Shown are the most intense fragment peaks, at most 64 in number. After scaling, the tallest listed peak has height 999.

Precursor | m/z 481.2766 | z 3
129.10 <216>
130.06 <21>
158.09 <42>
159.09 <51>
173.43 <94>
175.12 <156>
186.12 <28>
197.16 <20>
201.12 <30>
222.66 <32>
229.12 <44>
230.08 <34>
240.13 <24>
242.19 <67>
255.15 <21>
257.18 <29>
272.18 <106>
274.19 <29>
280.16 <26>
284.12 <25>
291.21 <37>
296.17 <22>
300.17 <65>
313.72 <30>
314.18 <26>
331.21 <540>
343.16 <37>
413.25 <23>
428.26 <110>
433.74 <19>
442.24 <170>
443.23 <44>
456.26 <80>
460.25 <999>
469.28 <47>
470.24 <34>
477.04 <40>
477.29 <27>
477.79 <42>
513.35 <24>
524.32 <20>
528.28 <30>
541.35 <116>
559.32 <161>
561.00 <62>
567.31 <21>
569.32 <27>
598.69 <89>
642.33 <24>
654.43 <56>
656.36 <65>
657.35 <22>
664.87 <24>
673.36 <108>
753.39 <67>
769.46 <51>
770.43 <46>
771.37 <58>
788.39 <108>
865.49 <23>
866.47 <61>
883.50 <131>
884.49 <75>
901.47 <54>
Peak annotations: y1 +R at 175.12 | y2 +V at 274.19 | y3 +G at 331.21 | y4 +E at 460.25 | y5 +V at 559.32 | y5^2 at 280.16 | y6 +N at 673.36 | y7 +D at 788.39 | y8 +L at 901.47 | y11^2 +KWI at 664.87 | b2 +LK at 242.19 | b3 +W at 428.26 | b4 +I at 541.35 | b5 +L at 654.43 | b6 +D at 769.46 | b7 +N at 883.50 | y1-NH3 at 158.09 | y3-NH3 at 314.18 | y4-H2O at 442.24 | y7-NH3 at 771.37 | y11-NH3^2 at 656.36 | b4-NH3 at 524.32 | b7-H2O at 865.49 | b7-NH3 at 866.47 | b7-NH3^2 at 433.74 | a4 at 513.35 | int(LD-CO) at 201.12 | int(LD) at 229.12 | int(DN) at 230.08 | int(WI-CO) at 272.18 | int(WI) at 300.17 | int(WIL) at 413.25 | int(WILD) at 528.28 | W immonium at 159.09
ID: LKWILDNVEGVR
How sure: 0.99
Molecular formula: C66H108N18O18; Mass error: -0.6 ppm; Backbone bonds with an ion: 11 of 11; Measured neutral mass: 1440.808 Da; Residues the ladder does not order: none

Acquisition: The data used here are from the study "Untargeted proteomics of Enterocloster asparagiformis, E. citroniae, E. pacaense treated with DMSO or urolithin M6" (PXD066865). The sample: material: cell lysate; treatment: vehicle (DMSO); time: 4 h. Enzyme used for proteolysis: trypsin. MS used: Orbitrap Fusion.